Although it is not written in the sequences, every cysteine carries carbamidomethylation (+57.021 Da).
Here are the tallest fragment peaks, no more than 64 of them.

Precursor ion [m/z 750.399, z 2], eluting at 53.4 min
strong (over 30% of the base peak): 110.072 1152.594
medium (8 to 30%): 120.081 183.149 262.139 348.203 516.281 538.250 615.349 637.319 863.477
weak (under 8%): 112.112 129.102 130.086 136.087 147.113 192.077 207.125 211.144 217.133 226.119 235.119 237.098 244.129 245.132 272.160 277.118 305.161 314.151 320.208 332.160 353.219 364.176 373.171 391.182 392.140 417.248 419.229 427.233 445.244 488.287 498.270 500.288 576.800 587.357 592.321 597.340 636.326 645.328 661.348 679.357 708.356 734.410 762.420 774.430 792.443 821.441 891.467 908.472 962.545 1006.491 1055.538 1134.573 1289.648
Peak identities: 147.113 (y1); 262.139 (y2); 391.182 (y3); 538.250 (y4); 637.319 (y5); 708.356 (y6); 821.441 (y7); 908.472 (y8); 1055.538 (y9); 1152.594 (y10); 576.800 (y10^2); 1289.648 (y11); 645.328 (y11^2); 211.144 (b2); 348.203 (b3); 592.321 (b5); 679.357 (b6); 792.443 (b7); 863.477 (b8); 962.545 (b9); 129.102 (y1-H2O); 130.086 (y1-NH3); 244.129 (y2-H2O); 373.171 (y3-H2O); 1134.573 (y10-H2O); 636.326 (y11-H2O^2); 661.348 (b6-H2O); 774.430 (b7-H2O); 112.112 (a1); 183.149 (a2); 320.208 (a3); 207.125 (int(HP-CO)); 235.119 (int(HP)); 272.160 (int(SLA)); 277.118 (int(FE)); 314.151 (int(PFS-H2O)); 332.160 (int(PFS)); 419.229 (int(FSLA)); 445.244 (int(PFSL)); 516.281 (int(PFSLA)); 615.349 (int(PFSLAV)); 110.072 (imm H); 120.081 (imm F)
Leading candidate: (+26)-LAHPFSLAVFEDK (very likely)
Mods: an acetaldehyde adduct on the N-terminus; Calculated mass: 1498.7820 Da; Backbone bonds with an ion: 11 of 12; Protein: Low-density lipoprotein receptor (LDLR, P01130); Residues: 605-617; Observed mass: 1498.783 Da; Order not shown by the fragments: L1-A2

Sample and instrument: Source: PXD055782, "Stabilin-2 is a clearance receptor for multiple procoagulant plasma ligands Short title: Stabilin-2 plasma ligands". Source organism: Homo sapiens. Sample conditions: material: cultured cells incubated with human plasma; treatment: human plasma and biotin (TurboID proximity labeling); extract: streptavidin pull-down of biotinylated proteins. Proteolytic enzyme: trypsin. Recorded with HCD fragmentation (instrument: Q Exactive).